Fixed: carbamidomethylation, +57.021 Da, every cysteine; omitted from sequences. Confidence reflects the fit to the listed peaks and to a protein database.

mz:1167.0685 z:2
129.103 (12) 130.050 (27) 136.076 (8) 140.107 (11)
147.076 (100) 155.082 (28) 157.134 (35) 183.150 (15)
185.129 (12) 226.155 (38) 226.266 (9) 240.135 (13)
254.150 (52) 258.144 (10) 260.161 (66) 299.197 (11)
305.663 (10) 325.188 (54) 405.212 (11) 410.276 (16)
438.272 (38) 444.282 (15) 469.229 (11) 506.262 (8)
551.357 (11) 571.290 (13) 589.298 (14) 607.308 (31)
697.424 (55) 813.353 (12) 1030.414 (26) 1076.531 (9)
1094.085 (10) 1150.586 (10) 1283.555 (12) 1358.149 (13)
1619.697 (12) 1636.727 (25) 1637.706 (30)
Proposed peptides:
1. EKFTTPIEETGGEGCPGVALIQ, probability 90%
Theoretical neutral mass: 2332.1257 Da; Precursor mass error: -1.4 ppm; Matched intensity: 70%; Taxon: Mus musculus
Identified fragments:
* 130.050 = y1-NH3+
* 147.076 = y1+
* 155.082 = PG internal
* 157.134 = AL-CO internal
* 185.129 = AL internal
* 240.135 = b2-H2O+
* 254.150 = PGV internal
* 258.144 = b2+
* 260.161 = y2+
* 325.188 = PGVA internal
* 405.212 = b3+
* 438.272 = PGVAL internal
* 444.282 = y4+
* 469.229 = PIEE internal
* 506.262 = b4+
* 551.357 = PGVALI internal
* 589.298 = b5-H2O+
* 607.308 = b5+
* 697.424 = y7+
* 1619.697 = b15-NH3+
* 1636.727 = b15+

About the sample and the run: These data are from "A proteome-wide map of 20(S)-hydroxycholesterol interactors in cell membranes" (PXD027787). Taxon: Mus musculus. Sample details: strain: NIH3T3; material: cell lysate; extract: biotinylated 20(S)-hydroxycholesterol probe pulldown. Digestion protease: trypsin. Fragmentation | HCD.